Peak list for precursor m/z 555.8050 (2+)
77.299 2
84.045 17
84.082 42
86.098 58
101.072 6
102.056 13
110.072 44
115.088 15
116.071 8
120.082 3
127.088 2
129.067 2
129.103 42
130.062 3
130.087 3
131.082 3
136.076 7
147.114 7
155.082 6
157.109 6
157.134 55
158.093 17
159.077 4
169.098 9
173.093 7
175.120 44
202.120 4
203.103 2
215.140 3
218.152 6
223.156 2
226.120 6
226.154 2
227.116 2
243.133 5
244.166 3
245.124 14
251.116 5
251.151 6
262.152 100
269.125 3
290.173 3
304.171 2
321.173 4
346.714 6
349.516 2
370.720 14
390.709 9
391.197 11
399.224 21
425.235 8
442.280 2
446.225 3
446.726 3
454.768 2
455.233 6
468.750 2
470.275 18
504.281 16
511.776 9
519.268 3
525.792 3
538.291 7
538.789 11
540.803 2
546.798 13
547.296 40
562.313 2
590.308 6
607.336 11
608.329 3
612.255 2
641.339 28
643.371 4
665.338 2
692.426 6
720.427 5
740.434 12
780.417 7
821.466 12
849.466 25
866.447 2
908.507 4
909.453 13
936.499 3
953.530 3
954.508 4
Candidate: RIAEHIESR (confidence 70%)
Assignments:
175.120,y1
262.152,y2
391.197,y3
504.281,y4
641.339,y5
321.173,y5^2+
954.508,y8
470.275,b4
607.336,b5
304.171,b5^2+
720.427,b6
849.466,b7
425.235,b7^2+
936.499,b8
468.750,b8^2+
157.109,y1-H2O
158.093,y1-NH3
245.124,y2-NH3
590.308,b5-NH3
442.280,a4
692.426,a6
821.466,a7
546.798,parent-H2O^2+
547.296,parent-NH3^2+
215.140,internal-IE-CO
223.156,internal-HI-CO
243.133,internal-IE
251.151,internal-HI
84.045,imm E-H2O
86.098,imm L/I
102.056,imm E
110.072,imm H

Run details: The sample derives from Homo sapiens. Sample details: strain: HEK293T; material: mitochondrial lysate pull-down; treatment: bait: TRAP1 wild type. Proteolysis was carried out with trypsin. Mass spectrometer: Q Exactive. Fragmentation method: HCD.